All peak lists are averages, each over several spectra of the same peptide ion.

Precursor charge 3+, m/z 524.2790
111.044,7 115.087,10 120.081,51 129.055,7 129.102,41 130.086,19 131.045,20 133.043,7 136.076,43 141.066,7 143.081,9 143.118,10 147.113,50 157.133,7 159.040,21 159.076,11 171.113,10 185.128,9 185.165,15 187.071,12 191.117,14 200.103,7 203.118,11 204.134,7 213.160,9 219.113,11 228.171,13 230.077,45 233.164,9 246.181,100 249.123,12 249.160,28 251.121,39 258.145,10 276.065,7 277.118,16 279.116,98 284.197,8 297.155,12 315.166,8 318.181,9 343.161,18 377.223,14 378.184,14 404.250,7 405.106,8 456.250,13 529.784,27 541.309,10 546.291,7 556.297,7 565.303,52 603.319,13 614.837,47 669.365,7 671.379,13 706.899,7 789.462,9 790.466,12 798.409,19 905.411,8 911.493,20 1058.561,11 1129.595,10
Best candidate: [+43.0058]-DALVAFLEQHKEK
How sure: 99%
Residues whose order the peaks leave open: K11-E12
Peak identities:
ion	m/z
immonium F	120.081
y1-H2O	129.102
y1-NH3	130.086
a1	131.045
internal VA-CO	143.118
y1	147.113
internal AL-CO	157.133
b1	159.040
internal VA	171.113
internal AL	185.128
internal LV-CO	185.165
internal AF-CO	191.117
internal LV	213.160
internal AF	219.113
b2	230.077
y2-H2O	258.145
internal ALV	284.197
a3	315.166
internal VAF	318.181
b3	343.161
y3	404.250
y7 2+	456.250
y8 2+	529.784
y4	541.309
y9-H2O 2+	556.297
y9 2+	565.303
y10 2+	614.837
y5	669.365
y11 2+	671.379
y12 2+	706.899
y6	798.409
y7	911.493
y8	1058.561
y9	1129.595

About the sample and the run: organism=Escherichia coli. Fragmentation type: HCD.